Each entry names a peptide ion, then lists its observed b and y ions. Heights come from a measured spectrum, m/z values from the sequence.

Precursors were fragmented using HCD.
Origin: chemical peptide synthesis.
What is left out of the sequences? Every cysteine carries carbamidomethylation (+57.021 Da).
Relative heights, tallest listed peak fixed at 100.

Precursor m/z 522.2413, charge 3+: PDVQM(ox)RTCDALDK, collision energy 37
> 147.1128/74 "y1"
> 213.0870/100 "b2"
> 262.1397/80 "y2"
> 312.1554/22 "b3"
> 375.2238/20 "y3"
> 446.2609/33 "y4"
> 560.2315/51 "b9(2+)"
> 561.2878/3 "y5"
> 563.2550/3 "y9(2+)"
> 595.7501/15 "b10(2+)"
> 627.2843/11 "y10(2+)"
> 676.8185/21 "y11(2+)"
> 721.3185/3 "y6"
> 734.3320/34 "y12(2+)"
> 822.3662/5 "y7"
> 1119.4558/3 "b9"
> 1125.5027/4 "y9"

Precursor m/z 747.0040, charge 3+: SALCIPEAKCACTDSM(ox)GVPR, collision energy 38
> 159.0764/79 "b2"
> 175.1190/37 "y1"
> 186.1237/4 "y3(2+)"
> 272.1717/100 "y2"
> 371.2401/8 "y3"
> 428.2616/26 "y4"
> 432.1911/31 "b4"
> 575.2970/6 "y5"
> 662.3290/32 "y6"
> 699.3021/14 "y12(2+)"
> 734.8207/9 "y13(2+)"
> 777.3560/16 "y7"
> 847.8684/27 "y15(2+)"
> 878.4036/13 "y8"
> 1038.4343/20 "y9"
> 1109.4714/27 "y10"
> 1269.5021/37 "y11"

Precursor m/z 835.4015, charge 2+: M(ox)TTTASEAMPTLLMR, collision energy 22
> 175.1190/10 "y1"
> 249.0903/37 "b2"
> 306.1594/9 "y2"
> 350.1380/9 "b3"
> 419.2435/15 "y3"
> 451.1857/7 "b4"
> 522.2228/12 "b5"
> 609.2549/10 "b6"
> 730.4280/100 "y6"
> 738.2974/9 "b7"
> 809.3345/13 "b8"
> 861.4685/41 "y7"
> 932.5056/48 "y8"
> 940.3751/18 "b9"
> 1061.5482/23 "y9"
> 1148.5802/64 "y10"
> 1219.6173/23 "y11"
> 1320.6650/20 "y12"
> 1421.7126/20 "y13"

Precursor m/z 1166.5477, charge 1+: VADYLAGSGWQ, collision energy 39
> 147.0764/31 "y1"
> 171.1128/28 "b2"
> 286.1397/100 "b3"
> 333.1557/15 "y2"
> 390.1772/1 "y3"
> 449.2031/8 "b4"
> 477.2092/1 "y4"
> 562.2871/5 "b5"

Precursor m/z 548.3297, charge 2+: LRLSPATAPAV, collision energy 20
> 118.0863/2 "y1"
> 189.1234/1 "y2"
> 270.1924/1 "b2"
> 286.1761/100 "y3"
> 319.7029/1 "b6(2+)"
> 357.2133/9 "y4"
> 370.2267/1 "b7(2+)"
> 383.2765/1 "b3"
> 405.7452/10 "b8(2+)"
> 454.2716/18 "b9(2+)"
> 458.2609/1 "y5"
> 470.3085/3 "b4"
> 489.7902/19 "b10(2+)"
> 529.2980/1 "y6"
> 626.3508/2 "y7"
> 638.3984/3 "b6"
> 713.3828/1 "y8"
> 739.4461/8 "b7"
> 810.4832/83 "b8"
> 826.4669/1 "y9"
> 978.5731/4 "b10"

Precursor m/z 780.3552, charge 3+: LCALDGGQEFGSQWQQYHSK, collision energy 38
> 147.1128/23 "y1"
> 234.1448/47 "y2"
> 274.1220/100 "b2"
> 345.1591/99 "b3"
> 371.2037/81 "y3"
> 534.2671/46 "y4"
> 662.3256/12 "y5"
> 790.3842/30 "y6"
> 815.3716/8 "b8"
> 976.4636/46 "y7"
> 1248.5756/50 "y10"
> 1395.6440/24 "y11"

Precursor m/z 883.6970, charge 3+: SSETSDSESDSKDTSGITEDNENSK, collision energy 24
> 234.1448/8 "y2"
> 304.1139/6 "b3"
> 405.1616/19 "b4"
> 468.6989/14 "y8(2+)"
> 591.2733/12 "y5"
> 597.2676/11 "y11(2+)"
> 706.3002/24 "y6"
> 728.7816/9 "b14(2+)"
> 800.8083/21 "b16(2+)"
> 812.8685/11 "y15(2+)"
> 835.3428/47 "y7"
> 857.3503/44 "b17(2+)"
> 870.3820/11 "y16(2+)"
> 907.8741/15 "b18(2+)"
> 913.8979/18 "y17(2+)"
> 936.3905/100 "y8"
> 1049.4746/11 "y9"
> 1079.4487/30 "y20(2+)"
> 1106.4960/16 "y10"
> 1122.9647/59 "y21(2+)"
> 1193.5281/19 "y11"

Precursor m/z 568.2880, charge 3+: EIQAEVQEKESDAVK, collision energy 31
> 147.1128/47 "y1"
> 243.1339/25 "b2"
> 246.1812/12 "y2"
> 317.2183/17 "y3"
> 517.2617/18 "y9(2+)"
> 519.2773/18 "y5"
> 566.7958/58 "y10(2+)"
> 631.3171/43 "y11(2+)"
> 648.3199/18 "y6"
> 666.8357/100 "y12(2+)"
> 730.8650/50 "y13(2+)"
> 776.4149/18 "y7"
> 905.4575/17 "y8"
> 1033.5160/6 "y9"
> 1132.5845/4 "y10"

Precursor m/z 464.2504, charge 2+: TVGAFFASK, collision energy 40
> 147.1128/89 "y1"
> 201.1234/73 "b2"
> 234.1448/100 "y2"
> 258.1448/24 "b3"
> 305.1819/98 "y3"
> 452.2504/70 "y4"
> 599.3188/30 "y5"
> 670.3559/12 "y6"
> 727.3774/94 "y7"
> 826.4457/4 "y8"

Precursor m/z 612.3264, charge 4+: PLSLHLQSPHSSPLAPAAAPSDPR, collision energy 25
> 175.1190/2 "y1"
> 211.1441/2 "b2"
> 272.1717/79 "y2"
> 286.1454/30 "y5(2+)"
> 298.1761/1 "b3"
> 321.6639/6 "y6(2+)"
> 395.2345/1 "b7(2+)"
> 428.8947/1 "b12(3+)"
> 441.2274/19 "y9(2+)"
> 461.2456/1 "b13(3+)"
> 474.2307/3 "y4"
> 476.7460/1 "y10(2+)"
> 498.9403/3 "b14(3+)"
> 522.6193/13 "b15(3+)"
> 548.3191/1 "b5"
> 554.9703/18 "b16(3+)"
> 571.2834/73 "y5"
> 578.6493/19 "b17(3+)"
> 599.3224/2 "b11(2+)"
> 602.3283/8 "b18(3+)"
> 625.3304/1 "y13(2+)"
> 626.0074/1 "b19(3+)"
> 642.3206/14 "y6"
> 642.8384/5 "b12(2+)"
> 661.4032/1 "b6"
> 691.3647/2 "b13(2+)"
> 713.3577/12 "y7"
> 747.9068/17 "b14(2+)"
> 783.4254/100 "b15(2+)"
> 789.4617/2 "b7"
> 867.4703/28 "b17(2+)"
> 876.4938/1 "b8"
> 881.4476/4 "y9"
> 902.9888/18 "b18(2+)"
> 938.5074/12 "b19(2+)"
> 1284.6696/1 "b12"

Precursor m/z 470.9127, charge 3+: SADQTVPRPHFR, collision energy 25
> 159.0764/18 "b2"
> 175.1190/2 "y1"
> 274.1034/5 "b3"
> 356.7037/1 "y5(2+)"
> 402.1619/1 "b4"
> 405.2301/15 "y6(2+)"
> 454.7643/10 "y7(2+)"
> 503.2096/1 "b5"
> 505.2881/29 "y8(2+)"
> 556.2991/1 "y4"
> 569.3174/28 "y9(2+)"
> 602.2780/1 "b6"
> 618.8096/4 "b11(2+)"
> 626.8309/100 "y10(2+)"
> 662.3495/10 "y11(2+)"
> 809.4529/1 "y6"